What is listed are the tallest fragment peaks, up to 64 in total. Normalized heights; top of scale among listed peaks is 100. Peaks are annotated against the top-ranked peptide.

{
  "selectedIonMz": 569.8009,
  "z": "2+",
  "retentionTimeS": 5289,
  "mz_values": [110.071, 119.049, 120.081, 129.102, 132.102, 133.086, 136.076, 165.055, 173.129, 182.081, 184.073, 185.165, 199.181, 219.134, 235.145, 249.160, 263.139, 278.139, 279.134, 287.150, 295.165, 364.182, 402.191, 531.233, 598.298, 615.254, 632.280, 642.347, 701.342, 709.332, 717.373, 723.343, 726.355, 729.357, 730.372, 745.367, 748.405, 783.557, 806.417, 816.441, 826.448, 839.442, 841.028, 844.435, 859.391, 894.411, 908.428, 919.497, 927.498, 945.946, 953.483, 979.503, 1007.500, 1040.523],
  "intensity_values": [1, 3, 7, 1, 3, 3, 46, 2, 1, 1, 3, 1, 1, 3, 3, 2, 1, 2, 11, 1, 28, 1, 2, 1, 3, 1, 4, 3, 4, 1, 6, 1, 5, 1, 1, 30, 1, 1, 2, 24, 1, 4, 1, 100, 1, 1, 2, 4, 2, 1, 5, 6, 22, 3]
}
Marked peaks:
132.102 y1 +L
295.165 y2 +Y
402.191 b3 +NMR
531.233 b4 +E
632.280 b5 +T
745.367 b6 +L
844.435 b7 +V
1007.500 b8 +Y
615.254 b5-NH3
364.182 b6-H2O²⁺
717.373 a6
816.441 a7
979.503 a8
235.145 internal VY-CO
263.139 internal VY
136.076 Imm-Y
Leading candidate: NMRETLVYL - high
PTMs: none; Molecular formula: C50H83N13O15S; Precursor error: +1.8 ppm; Protein's organism: Homo sapiens; Neutral mass: 1137.587 Da

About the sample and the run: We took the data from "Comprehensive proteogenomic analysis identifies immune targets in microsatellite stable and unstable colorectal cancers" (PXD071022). Sample: Homo sapiens. Conditions of this sample: material: primary tumor tissue (colon); clinical group: colorectal adenocarcinoma; extract: HLA class I peptides (W6/32 immunoprecipitation). The samples were not digested with a protease. Instrument | Orbitrap Ascend.